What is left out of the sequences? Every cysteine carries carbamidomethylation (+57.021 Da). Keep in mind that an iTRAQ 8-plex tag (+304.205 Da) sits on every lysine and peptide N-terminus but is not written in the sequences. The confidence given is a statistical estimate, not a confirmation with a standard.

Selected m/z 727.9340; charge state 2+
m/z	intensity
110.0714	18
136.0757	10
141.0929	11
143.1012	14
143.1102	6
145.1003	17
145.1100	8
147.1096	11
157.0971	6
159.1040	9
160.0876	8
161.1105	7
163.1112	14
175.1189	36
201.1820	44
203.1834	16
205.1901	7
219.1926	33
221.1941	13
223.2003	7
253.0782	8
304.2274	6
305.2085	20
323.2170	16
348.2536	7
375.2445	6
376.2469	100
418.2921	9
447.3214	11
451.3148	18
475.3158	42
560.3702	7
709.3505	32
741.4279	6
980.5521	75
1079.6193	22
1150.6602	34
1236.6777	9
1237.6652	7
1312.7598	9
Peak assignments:
mz,ion
376.2469,b1
980.5521,y9
475.3158,b2
175.1189,y1
1079.6193,y10
447.3214,a2
348.2536,a1
741.4279,y6
Possible identities:
- AVPAAPQLVER, probability 0.60

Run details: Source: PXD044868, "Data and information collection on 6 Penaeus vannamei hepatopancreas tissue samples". The sample derives from Penaeus vannamei. Experimental condition: material: hepatopancreas; treatment: white spot syndrome virus infection; time: 12 h post infection. Protease used: trypsin. The instrument used was Q Exactive HF.